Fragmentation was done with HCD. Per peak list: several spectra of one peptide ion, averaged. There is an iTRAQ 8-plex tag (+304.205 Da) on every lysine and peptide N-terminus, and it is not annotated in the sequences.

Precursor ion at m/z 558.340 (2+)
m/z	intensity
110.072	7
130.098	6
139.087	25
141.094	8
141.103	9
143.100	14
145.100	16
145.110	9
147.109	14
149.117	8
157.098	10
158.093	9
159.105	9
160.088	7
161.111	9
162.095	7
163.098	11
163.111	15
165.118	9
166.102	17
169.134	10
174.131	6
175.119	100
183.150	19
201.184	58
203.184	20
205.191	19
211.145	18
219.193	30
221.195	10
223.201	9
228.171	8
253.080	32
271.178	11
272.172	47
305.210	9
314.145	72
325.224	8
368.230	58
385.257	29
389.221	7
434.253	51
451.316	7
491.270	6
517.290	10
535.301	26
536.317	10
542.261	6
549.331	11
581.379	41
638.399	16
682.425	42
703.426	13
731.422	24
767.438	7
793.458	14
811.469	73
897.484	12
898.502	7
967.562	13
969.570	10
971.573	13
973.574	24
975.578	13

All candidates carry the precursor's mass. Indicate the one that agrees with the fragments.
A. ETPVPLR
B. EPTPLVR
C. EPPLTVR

A, namely ETPVPLR.

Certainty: 98%
Ion assignments:
y1-NH3: 158.093
y1: 175.119
y2-NH3: 271.178
tag ion: 305.210
y3-NH3: 368.230
y3: 385.257
b1: 434.253
b2-H2O: 517.290
b2: 535.301
parent-H2O 2+: 549.331
y5: 581.379
y6: 682.425
a4: 703.426
b4: 731.422